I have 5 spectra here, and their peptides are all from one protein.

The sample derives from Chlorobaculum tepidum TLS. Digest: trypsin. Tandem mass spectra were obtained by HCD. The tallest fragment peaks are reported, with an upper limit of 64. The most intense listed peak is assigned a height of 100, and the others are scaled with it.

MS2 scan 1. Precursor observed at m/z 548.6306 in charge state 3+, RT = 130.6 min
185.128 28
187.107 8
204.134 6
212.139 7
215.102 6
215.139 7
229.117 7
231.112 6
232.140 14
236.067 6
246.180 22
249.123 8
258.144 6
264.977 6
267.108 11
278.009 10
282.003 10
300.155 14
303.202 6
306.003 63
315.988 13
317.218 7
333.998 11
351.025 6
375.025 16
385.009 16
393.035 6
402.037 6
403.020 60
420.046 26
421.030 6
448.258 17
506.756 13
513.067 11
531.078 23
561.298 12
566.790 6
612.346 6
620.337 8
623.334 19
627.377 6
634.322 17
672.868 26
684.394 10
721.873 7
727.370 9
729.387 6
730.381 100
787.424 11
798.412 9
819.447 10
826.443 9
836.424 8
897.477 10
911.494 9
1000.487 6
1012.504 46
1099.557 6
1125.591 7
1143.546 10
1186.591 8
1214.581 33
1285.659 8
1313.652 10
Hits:
1. ALDVLRNEVADMAVK | very high
Peaks accounted for:
b2+	185.128
y2+	246.180
b3+	300.155
y3+	317.218
y4+	448.258
y10++	566.790
y11++	623.334
y6+	634.322
y12++	672.868
y13-NH3++	721.873
y13++	730.381
b8+	911.494

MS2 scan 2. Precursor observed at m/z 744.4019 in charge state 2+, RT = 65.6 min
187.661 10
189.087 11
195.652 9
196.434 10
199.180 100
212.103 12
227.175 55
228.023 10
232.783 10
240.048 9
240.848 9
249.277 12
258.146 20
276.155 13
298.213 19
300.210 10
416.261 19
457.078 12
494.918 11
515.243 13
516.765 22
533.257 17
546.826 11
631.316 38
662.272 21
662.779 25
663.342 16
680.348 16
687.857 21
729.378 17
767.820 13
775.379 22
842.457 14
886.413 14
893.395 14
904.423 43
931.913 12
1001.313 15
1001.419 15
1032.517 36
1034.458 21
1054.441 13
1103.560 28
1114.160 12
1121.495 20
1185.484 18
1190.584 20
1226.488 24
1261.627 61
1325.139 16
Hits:
1. IIASAKEEIEQEK | very high
Peaks accounted for:
a2+	199.180
b2+	227.175
y2-H2O+	258.146
y2+	276.155
b3+	298.213
y4-H2O+	515.243
y8++	516.765
y4+	533.257
y11++	631.316
y12++	687.857
y6+	775.379
b8+	842.457
y7-H2O+	886.413
y7+	904.423
y8+	1032.517
y9+	1103.560
y10+	1190.584
y11+	1261.627

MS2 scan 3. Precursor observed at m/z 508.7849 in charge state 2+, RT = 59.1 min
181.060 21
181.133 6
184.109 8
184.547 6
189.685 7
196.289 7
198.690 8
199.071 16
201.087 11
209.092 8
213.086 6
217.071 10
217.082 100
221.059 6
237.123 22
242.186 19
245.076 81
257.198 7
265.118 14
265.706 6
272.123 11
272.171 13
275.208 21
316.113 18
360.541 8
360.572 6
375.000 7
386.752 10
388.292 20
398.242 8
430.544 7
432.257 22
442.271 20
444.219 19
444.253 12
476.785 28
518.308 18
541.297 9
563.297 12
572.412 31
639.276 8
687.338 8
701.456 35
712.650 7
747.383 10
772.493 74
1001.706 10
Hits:
1. DEAEAILKK | very high
Peaks accounted for:
int. EA	201.087
a2+	217.082
int. LK	242.186
b2+	245.076
y2-H2O+	257.198
int. AEA	272.123
y2+	275.208
b3+	316.113
y7++	386.752
y3+	388.292
y8-H2O++	442.271
y5+	572.412
y6+	701.456
y7+	772.493

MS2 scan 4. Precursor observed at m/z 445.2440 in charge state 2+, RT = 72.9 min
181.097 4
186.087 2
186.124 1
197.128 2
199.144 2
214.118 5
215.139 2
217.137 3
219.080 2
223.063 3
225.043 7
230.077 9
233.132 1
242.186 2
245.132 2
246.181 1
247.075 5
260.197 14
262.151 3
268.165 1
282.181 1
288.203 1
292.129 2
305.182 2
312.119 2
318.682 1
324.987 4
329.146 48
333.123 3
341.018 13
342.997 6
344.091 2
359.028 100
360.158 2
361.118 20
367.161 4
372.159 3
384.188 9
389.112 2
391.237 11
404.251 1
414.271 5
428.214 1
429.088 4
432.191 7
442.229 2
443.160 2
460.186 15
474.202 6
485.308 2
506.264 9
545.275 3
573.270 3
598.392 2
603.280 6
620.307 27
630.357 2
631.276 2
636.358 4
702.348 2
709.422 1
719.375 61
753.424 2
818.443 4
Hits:
1. AVVNDMIK | very high
Peaks accounted for:
a3+	242.186
y2+	260.197
int. VND	329.146
int. DMI	360.158
int. NDM	361.118
y3+	391.237
int. VVND	428.214
int. VNDM	460.186
int. NDMI	474.202
y4+	506.264
y5-NH3+	603.280
y5+	620.307
y6-NH3+	702.348
y6+	719.375
y7+	818.443

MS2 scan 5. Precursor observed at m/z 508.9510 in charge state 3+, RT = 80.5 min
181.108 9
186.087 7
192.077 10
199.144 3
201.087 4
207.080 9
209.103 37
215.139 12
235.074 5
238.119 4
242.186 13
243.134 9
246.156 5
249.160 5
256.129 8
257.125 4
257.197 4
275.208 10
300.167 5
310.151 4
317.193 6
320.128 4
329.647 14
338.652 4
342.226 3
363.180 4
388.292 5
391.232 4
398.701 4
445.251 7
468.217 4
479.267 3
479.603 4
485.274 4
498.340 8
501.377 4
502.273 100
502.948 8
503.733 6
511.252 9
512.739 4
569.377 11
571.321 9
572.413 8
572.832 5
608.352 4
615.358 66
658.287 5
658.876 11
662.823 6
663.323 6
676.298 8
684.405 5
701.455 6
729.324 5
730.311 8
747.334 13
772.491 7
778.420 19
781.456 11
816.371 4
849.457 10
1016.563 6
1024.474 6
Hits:
1. AHTAKDEAEAILKK | very high
Peaks accounted for:
a2+	181.108
b2+	209.103
y2-H2O+	257.197
y2+	275.208
b3+	310.151
y6-H2O++	342.226
b4-H2O+	363.180
y3+	388.292
b9-H2O++	468.217
y13+++	485.274
y4+	501.377
p-H2O+++	502.948
b10-H2O++	503.733
b10++	512.739
y5+	572.413
y10++	572.832
y11++	608.352
y12++	658.876
y6+	701.455
y7+	772.491
y9+	1016.563
b10+	1024.474

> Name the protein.
ATP synthase subunit b (atpF, Q8KGE9).

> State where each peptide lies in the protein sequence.
AHTAKDEAEAILKK (61-74), DEAEAILKK (66-74), IIASAKEEIEQEK (115-127), ALDVLRNEVADMAVK (130-144), AVVNDMIK (161-168).

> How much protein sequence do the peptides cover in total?
29% of the sequence (50 out of 175 residues).